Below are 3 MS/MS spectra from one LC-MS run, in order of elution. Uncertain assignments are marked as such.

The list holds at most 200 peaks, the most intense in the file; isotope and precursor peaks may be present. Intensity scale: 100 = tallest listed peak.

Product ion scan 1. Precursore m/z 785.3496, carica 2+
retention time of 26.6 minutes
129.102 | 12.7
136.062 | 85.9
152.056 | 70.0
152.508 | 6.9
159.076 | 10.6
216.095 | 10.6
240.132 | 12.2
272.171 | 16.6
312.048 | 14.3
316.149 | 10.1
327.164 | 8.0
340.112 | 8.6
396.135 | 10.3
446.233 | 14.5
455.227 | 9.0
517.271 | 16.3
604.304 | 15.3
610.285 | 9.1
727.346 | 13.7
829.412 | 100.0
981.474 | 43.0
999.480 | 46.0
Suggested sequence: ASVSQTS(ph)PQSASSPR - strong, 90%; else ASVSQT(ph)SPQSASSPR - very weak, 10%
Mods: phosphorylation on S7; Calculated mass: 1568.6832 Da; Matched intensity: 48%; Bonds covered: 6 of 14
Interpreted peaks (top candidate):
829.412: y(8)
999.480: y(10)-H3PO4
272.171: y(2)
517.271: y(5)
604.304: y(6)
446.233: y(4)
240.132: b(3)-H2O
159.076: b(2)
216.095: internal SQ
455.227: b(5)-H2O
327.164: b(4)-H2O

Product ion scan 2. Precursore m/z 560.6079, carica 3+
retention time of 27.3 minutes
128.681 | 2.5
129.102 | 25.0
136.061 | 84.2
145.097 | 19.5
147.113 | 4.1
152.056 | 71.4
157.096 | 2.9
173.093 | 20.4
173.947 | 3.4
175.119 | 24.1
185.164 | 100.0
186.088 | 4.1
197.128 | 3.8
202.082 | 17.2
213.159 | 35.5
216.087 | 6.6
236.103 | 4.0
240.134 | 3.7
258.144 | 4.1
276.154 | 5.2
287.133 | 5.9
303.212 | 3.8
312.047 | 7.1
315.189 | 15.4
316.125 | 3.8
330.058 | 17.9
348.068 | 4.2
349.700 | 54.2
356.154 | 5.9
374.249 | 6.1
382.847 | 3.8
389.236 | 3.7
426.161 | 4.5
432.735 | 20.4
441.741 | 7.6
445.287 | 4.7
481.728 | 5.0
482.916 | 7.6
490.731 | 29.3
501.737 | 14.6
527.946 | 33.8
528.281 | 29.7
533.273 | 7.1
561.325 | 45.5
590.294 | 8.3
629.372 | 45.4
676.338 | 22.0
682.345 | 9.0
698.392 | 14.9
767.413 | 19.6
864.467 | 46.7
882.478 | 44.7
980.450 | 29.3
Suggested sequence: VLTANSNPSS(ph)PSAAKR - very strong, 99%
Mods: phosphorylation on S10; Calculated mass: 1678.8040 Da; Matched intensity: 55%; Bonds covered: 7 of 15
Interpreted peaks:
185.164: a(2)
349.700: y(7)-H3PO4 2+
629.372: y(6)
882.478: y(9)-H3PO4
213.159: b(2)
527.946: precursor-H3PO4 3+
528.281: precursor-H3PO4 3+ 13C
490.731: y(9) 2+
980.450: y(9)
175.119: y(1)
173.093: internal TA
145.097: internal TA-CO
202.082: internal NS
315.189: y(6) 2+
698.392: y(7)-H3PO4
682.345: b(7)-H2O
441.741: y(9)-H3PO4 2+
374.249: y(3)
287.133: internal TAN
481.728: y(9)-H2O 2+
445.287: y(4)
186.088: internal AN
303.212: y(2)
316.125: internal NSN

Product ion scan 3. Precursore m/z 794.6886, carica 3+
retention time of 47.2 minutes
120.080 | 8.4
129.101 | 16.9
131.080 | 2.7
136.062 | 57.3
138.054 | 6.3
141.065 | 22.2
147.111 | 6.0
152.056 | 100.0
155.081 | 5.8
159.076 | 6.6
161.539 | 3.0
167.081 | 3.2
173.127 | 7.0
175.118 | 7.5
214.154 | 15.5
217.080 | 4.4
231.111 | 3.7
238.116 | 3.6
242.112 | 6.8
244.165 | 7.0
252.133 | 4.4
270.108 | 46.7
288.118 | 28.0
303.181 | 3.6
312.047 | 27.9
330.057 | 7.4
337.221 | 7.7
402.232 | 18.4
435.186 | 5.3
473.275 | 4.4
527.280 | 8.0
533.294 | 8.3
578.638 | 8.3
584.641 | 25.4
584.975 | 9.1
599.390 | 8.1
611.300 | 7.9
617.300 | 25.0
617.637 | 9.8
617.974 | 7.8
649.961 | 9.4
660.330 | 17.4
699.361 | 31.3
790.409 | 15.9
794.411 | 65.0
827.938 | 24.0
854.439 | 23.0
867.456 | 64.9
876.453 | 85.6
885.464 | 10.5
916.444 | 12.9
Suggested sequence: ASEFPGPLS(ph)VTS(ph)HGRPEAPGTK - weak, 40%; else ASEFPGPLSVT(ph)S(ph)HGRPEAPGTK - very weak, 25%; else ASEFPGPLS(ph)VT(ph)SHGRPEAPGTK - very weak, 20%; else none of these - very weak, 15%
Interpreted peaks (top candidate):
270.108: b(3)-H2O
699.361: y(7)
288.118: b(3)
141.065: b(2)-H2O
402.232: y(4)
129.101: y(1)-H2O
120.080: immonium F
159.076: b(2)
147.111: y(1)
435.186: b(4)
473.275: y(5)
252.133: internal PGP
131.080: a(2)

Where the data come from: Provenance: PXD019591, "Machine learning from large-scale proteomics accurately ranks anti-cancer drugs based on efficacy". Species of origin: Homo sapiens. Recorded for this sample: material: cancer cell line. The digesting enzyme was trypsin. Spectra from Q Exactive Plus.